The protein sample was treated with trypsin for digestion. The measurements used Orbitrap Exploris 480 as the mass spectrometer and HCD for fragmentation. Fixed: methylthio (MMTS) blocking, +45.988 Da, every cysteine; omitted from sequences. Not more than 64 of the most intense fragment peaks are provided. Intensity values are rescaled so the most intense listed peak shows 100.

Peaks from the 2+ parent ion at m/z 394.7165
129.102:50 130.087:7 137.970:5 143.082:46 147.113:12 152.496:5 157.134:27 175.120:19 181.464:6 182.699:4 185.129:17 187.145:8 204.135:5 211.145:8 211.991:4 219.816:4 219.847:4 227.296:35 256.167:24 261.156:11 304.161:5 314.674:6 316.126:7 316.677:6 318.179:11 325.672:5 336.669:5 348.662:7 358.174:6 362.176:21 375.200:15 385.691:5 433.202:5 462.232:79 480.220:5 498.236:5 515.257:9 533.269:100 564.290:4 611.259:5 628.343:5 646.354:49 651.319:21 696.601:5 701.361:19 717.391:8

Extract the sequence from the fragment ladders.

In neutral form, the 2+ precursor at m/z 394.7165 has a mass of 787.418 Da.

From the C-terminus, the y series, with water plus one proton (19.018) as its origin:
y1 147.113: +128.095 = K
y2 261.156: +114.043 = N
y3 318.179: +57.023 = G
y4 375.200: +57.021 = G
y5 462.232: +87.032 = S
y6 533.269: +71.037 = A
y7 646.354: +113.085 = L/I
y8 717.391: +71.037 = A
The last y ion falls 71.03 short of MH+, which corresponds to A

b series from the N-terminal end, starting value H+ (1.007):
b2 143.082: +142.075 = perhaps A + A
b3 256.167: +113.085 = L/I

AALASGGNK is the matched peptide, and its calculated mass is 787.419 Da. Telling L from I takes more than these masses.

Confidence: 99%
Fragment matches: y6 (533.269) | y5 (462.232) | y1-H2O (129.102) | y7 (646.354) | b2 (143.082) | internal AL-CO (157.134) | b3 (256.167) | internal AL (185.129) | y4 (375.200) | y1 (147.113) | y2 (261.156) | y3 (318.179) | y6-H2O (515.257) | y8 (717.391) | y1-NH3 (130.087) | internal SGGN (316.126) | y7-H2O++ (314.674) | y4-NH3 (358.174) | y7-H2O (628.343)